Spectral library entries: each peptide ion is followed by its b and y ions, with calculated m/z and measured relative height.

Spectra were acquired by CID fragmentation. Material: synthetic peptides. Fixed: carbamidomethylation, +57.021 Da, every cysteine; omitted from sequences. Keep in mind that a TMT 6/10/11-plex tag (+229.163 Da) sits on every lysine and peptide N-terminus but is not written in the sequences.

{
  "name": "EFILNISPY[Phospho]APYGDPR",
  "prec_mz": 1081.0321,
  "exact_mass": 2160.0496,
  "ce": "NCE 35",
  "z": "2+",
  "mzs": [359.213, 387.199, 444.220, 506.281, 619.365, 658.290, 704.336, 715.311, 732.449, 771.853, 775.373, 828.395, 846.492, 959.576, 1018.403, 1046.608, 1115.456, 1143.661, 1202.488, 1315.572, 1386.691, 1429.615, 1457.728, 1542.699, 1554.781, 1655.783, 1717.844, 1774.865, 1802.851, 1889.892, 1986.945],
  "intensities": [5, 1, 2, 10, 19, 2, 11, 2, 19, 1, 5, 1, 31, 61, 9, 63, 32, 2, 37, 7, 6, 11, 13, 8, 1, 3, 5, 4, 4, 100, 1],
  "ion": ["b1", "y3", "y4", "b2", "b3", "y11^2+", "y6", "y12^2+", "b4", "y13^2+", "y7", "y14^2+", "b5", "b6", "y8", "b7", "y9", "b8", "y10", "y11", "b9", "y12", "b10", "y13", "b11", "y14", "b12", "b13", "y15", "b14", "b15"]
}

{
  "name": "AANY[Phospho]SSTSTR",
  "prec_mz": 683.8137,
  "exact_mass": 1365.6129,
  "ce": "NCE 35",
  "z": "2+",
  "mzs": [276.167, 301.207, 319.659, 363.199, 372.244, 441.174, 464.246, 486.287, 498.195, 551.278, 638.310, 729.317, 816.349, 881.340, 903.381, 995.383, 1004.429, 1066.420, 1091.461, 1192.508],
  "intensities": [38, 70, 4, 42, 51, 13, 55, 34, 17, 49, 80, 40, 100, 28, 37, 68, 29, 92, 16, 47],
  "ion": ["y2", "b1", "y6^2+", "y3", "b2", "y7^2+", "y4", "b3", "y8^2+", "y5", "y6", "b4", "b5", "y7", "b6", "y8", "b7", "y9", "b8", "b9"]
}

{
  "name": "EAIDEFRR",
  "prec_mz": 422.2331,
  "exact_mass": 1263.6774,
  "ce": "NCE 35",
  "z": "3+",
  "mzs": [175.119, 239.648, 304.169, 331.220, 359.213, 361.683, 430.250, 453.743, 478.288, 543.334, 545.790, 607.331, 658.361, 787.404, 934.472],
  "intensities": [14, 71, 100, 2, 5, 4, 14, 7, 2, 10, 20, 1, 72, 22, 1],
  "ion": ["y1", "y3^2+", "y4^2+", "y2", "b1", "y5^2+", "b2", "y7^2+", "y3", "b3", "b7^2+", "y4", "b4", "b5", "b6"]
}

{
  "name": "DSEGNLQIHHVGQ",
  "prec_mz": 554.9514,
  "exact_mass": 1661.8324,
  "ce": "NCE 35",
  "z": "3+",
  "mzs": [204.098, 289.146, 303.166, 345.197, 409.717, 432.229, 440.225, 466.259, 523.281, 561.272, 577.284, 612.315, 618.293, 659.829, 680.844, 690.368, 730.378, 732.336, 758.889, 818.427, 845.420, 931.511, 973.479, 1086.563, 1223.622],
  "intensities": [9, 2, 5, 10, 3, 5, 20, 7, 2, 19, 37, 18, 11, 3, 52, 44, 83, 77, 100, 19, 17, 2, 15, 8, 2],
  "ion": ["y2", "y5^2+", "y3", "b1", "y7^2+", "b2", "y4", "y8^2+", "y9^2+", "b3", "y5", "b9^2+", "b4", "y12^2+", "b10^2+", "y6", "b11^2+", "b5", "b12^2+", "y7", "b6", "y8", "b7", "b8", "b9"]
}

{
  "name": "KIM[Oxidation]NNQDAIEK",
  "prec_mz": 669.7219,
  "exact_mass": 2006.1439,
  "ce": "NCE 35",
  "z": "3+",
  "mzs": [376.276, 505.318, 538.320, 602.350, 618.402, 654.327, 659.863, 689.440, 695.382, 751.924, 804.466, 816.445],
  "intensities": [33, 67, 17, 33, 50, 17, 100, 100, 67, 33, 50, 33],
  "ion": ["y1", "y2", "b5^2+", "b6^2+", "y3", "y9^2+", "b7^2+", "y4", "b8^2+", "b9^2+", "y5", "b10^2+"]
}

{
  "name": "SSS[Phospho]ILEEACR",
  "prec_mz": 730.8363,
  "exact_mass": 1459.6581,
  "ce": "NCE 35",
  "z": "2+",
  "mzs": [317.202, 335.150, 389.182, 404.234, 406.187, 445.724, 529.223, 535.229, 571.233, 572.739, 664.272, 684.317, 777.356, 797.401, 890.440, 926.443, 1055.486, 1057.438, 1126.523, 1144.470, 1286.554],
  "intensities": [11, 10, 4, 14, 59, 4, 2, 100, 7, 4, 68, 43, 54, 43, 97, 49, 33, 14, 10, 11, 20],
  "ion": ["b1", "y2", "y6^2+", "b2", "y3", "y7^2+", "y8^2+", "y4", "b3", "y9^2+", "y5", "b4", "y6", "b5", "y7", "b6", "b7", "y8", "b8", "y9", "b9"]
}

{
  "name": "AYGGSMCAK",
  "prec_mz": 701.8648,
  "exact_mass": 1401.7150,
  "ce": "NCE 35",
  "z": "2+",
  "mzs": [301.207, 376.276, 413.212, 447.313, 464.271, 521.292, 551.765, 578.314, 607.344, 665.346, 738.384, 796.386, 825.416, 882.438, 939.459, 956.417, 1027.454, 1102.522],
  "intensities": [65, 43, 1, 27, 47, 29, 6, 23, 46, 31, 33, 26, 22, 46, 100, 31, 27, 98],
  "ion": ["b1", "y1", "y5^2+", "y2", "b2", "b3", "y8^2+", "b4", "y3", "b5", "y4", "b6", "y5", "y6", "y7", "b7", "b8", "y8"]
}

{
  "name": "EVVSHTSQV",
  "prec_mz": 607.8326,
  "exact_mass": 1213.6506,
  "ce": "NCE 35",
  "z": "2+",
  "mzs": [246.145, 333.177, 359.213, 391.224, 434.225, 441.748, 458.281, 485.264, 549.293, 557.350, 571.283, 644.382, 658.315, 757.384, 781.441, 856.452, 882.488, 969.520],
  "intensities": [5, 3, 2, 8, 4, 33, 4, 16, 100, 17, 6, 9, 6, 1, 21, 1, 16, 11],
  "ion": ["y2", "y3", "b1", "b5^2+", "y4", "b6^2+", "b2", "b7^2+", "b8^2+", "b3", "y5", "b4", "y6", "y7", "b5", "y8", "b6", "b7"]
}

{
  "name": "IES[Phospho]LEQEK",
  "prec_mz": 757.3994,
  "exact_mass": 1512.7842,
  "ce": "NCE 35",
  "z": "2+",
  "mzs": [343.254, 376.276, 381.713, 438.255, 472.297, 505.318, 586.276, 633.377, 639.295, 762.419, 875.504, 881.422, 1009.480, 1042.502, 1138.523, 1171.545],
  "intensities": [36, 76, 1, 1, 85, 33, 7, 81, 4, 15, 100, 50, 17, 34, 41, 8],
  "ion": ["b1", "y1", "y4^2+", "y5^2+", "b2", "y2", "y7^2+", "y3", "b3", "y4", "y5", "b5", "b6", "y6", "b7", "y7"]
}

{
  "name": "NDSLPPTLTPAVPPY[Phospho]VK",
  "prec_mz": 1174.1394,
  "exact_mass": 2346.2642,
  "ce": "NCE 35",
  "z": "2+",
  "mzs": [376.276, 459.240, 546.272, 659.356, 756.409, 815.427, 844.965, 912.479, 945.023, 954.509, 1011.548, 1067.593, 1082.585, 1179.638, 1280.685, 1336.731, 1435.799, 1494.817, 1591.870, 1688.923, 1889.039, 1972.003],
  "intensities": [2, 6, 5, 21, 2, 5, 2, 100, 2, 2, 6, 9, 4, 2, 3, 6, 58, 1, 2, 11, 1, 1],
  "ion": ["y1", "b2", "b3", "b4", "b5", "y4", "y13^2+", "y5", "y15^2+", "b7", "y6", "b8", "y7", "y8", "y9", "b11", "b12", "y11", "y12", "y13", "y15", "b16"]
}

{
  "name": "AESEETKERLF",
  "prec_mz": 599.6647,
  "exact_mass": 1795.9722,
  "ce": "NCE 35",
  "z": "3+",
  "mzs": [279.170, 301.207, 430.250, 435.271, 461.290, 511.813, 517.282, 564.314, 576.335, 617.340, 640.856, 646.325, 681.861, 684.372, 748.893, 759.912, 775.367, 876.415, 1022.620],
  "intensities": [5, 8, 28, 41, 3, 89, 12, 5, 81, 45, 3, 55, 100, 62, 27, 3, 47, 2, 3],
  "ion": ["y2", "b1", "b2", "y3", "y5^2+", "y6^2+", "b3", "y4", "y7^2+", "b7^2+", "y8^2+", "b4", "b8^2+", "y9^2+", "y10^2+", "b9^2+", "b5", "b6", "y6"]
}

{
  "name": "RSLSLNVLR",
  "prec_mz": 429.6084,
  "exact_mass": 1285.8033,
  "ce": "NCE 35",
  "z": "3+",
  "mzs": [175.119, 194.139, 237.155, 288.203, 293.697, 307.703, 337.213, 386.271, 387.271, 393.755, 450.777, 451.277, 500.311, 501.314, 556.853, 614.398, 673.419, 701.430, 786.503, 814.515, 900.546, 901.547, 999.615],
  "intensities": [28, 9, 7, 10, 3, 2, 10, 2, 14, 5, 58, 32, 100, 50, 64, 14, 1, 9, 1, 5, 8, 5, 4],
  "ion": ["y1", "y3^2+", "b2^2+", "y2", "b3^2+", "y5^2+", "b4^2+", "b1", "y3", "b5^2+", "b6^2+", "y8^2+", "b7^2+", "y4", "b8^2+", "y5", "b4", "y6", "b5", "y7", "b6", "y8", "b7"]
}